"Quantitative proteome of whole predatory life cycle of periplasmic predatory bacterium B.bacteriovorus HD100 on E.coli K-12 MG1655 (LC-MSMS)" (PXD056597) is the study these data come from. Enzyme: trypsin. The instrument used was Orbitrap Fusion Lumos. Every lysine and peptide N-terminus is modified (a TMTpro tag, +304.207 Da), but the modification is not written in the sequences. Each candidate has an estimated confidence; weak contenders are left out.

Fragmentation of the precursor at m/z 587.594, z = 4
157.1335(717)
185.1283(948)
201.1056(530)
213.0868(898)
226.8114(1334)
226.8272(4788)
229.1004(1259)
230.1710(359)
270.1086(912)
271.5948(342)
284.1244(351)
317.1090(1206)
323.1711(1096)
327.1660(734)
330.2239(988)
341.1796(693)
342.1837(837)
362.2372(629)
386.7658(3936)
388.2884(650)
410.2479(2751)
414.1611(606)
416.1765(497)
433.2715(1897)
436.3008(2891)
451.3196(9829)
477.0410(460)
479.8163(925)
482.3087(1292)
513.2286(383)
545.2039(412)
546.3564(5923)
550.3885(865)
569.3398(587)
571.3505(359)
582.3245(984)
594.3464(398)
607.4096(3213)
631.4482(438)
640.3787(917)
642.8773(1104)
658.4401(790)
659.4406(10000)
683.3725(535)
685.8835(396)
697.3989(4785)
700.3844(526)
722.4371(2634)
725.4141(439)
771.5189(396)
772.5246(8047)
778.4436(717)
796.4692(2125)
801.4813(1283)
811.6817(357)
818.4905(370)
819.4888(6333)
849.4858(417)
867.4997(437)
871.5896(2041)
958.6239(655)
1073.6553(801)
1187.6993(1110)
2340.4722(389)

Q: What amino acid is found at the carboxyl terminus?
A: K, lysine.

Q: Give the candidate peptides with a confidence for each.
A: GALLLVSDNPMIPDGVK, 99%

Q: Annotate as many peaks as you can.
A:
157.1335: int(AL-CO)
185.1283: int(AL)
201.1056: int(PM-CO)
213.0868: int(PD)
229.1004: int(PM)
270.1086: int(PDG)
317.1090: int(SDN)
342.1837: int(PMI)
362.2372: b1
410.2479: y5++
414.1611: int(SDNP)
416.1765: int(VSDN)
433.2715: b2
451.3196: y1
546.3564: b3
550.3885: y2
607.4096: y3
631.4482: a4
659.4406: b4
722.4371: y4
772.5246: b5
801.4813: y5-H2O
819.4888: y5
871.5896: b6
958.6239: b7
1073.6553: b8
1187.6993: b9

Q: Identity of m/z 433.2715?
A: The identity of the m/z 433.2715 peak is b2: the first 2 residues (GA), charge 1+.